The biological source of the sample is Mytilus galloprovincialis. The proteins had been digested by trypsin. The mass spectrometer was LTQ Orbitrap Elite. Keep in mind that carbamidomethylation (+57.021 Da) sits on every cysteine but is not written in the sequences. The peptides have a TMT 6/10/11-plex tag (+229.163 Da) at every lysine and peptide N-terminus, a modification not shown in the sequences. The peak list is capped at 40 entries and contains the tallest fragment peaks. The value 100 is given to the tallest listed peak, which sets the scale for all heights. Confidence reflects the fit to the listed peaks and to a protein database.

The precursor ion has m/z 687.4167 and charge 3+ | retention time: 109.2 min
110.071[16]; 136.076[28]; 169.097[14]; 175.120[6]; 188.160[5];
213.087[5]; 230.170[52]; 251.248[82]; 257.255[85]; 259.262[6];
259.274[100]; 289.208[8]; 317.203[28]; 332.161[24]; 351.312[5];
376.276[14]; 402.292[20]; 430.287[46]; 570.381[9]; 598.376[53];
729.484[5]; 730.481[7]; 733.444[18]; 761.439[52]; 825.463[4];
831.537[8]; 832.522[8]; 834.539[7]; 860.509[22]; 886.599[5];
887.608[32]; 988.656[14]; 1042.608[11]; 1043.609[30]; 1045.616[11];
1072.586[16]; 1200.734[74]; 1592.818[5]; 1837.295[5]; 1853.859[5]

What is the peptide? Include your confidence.
SLPAYVPDTPGKK
Match probability: 0.99
Other candidates: none

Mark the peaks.
y7 1200.734, b4 598.376, tag ion 230.170, b5 761.439, b2 430.287, y4 887.608, b1 317.203, immonium Y 136.076, internal PAY 332.161, b6 860.509, a2 402.292, a5 733.444, b8 1072.586, y1 376.276, y5 988.656, internal PA 169.097, a4 570.381, a1 289.208, internal PD 213.087, internal PDTPGK 825.463

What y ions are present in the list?
y1, y4, y5 and y7.

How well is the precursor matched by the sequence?
theoretical_mz=687.4168; error=-0.2 ppm.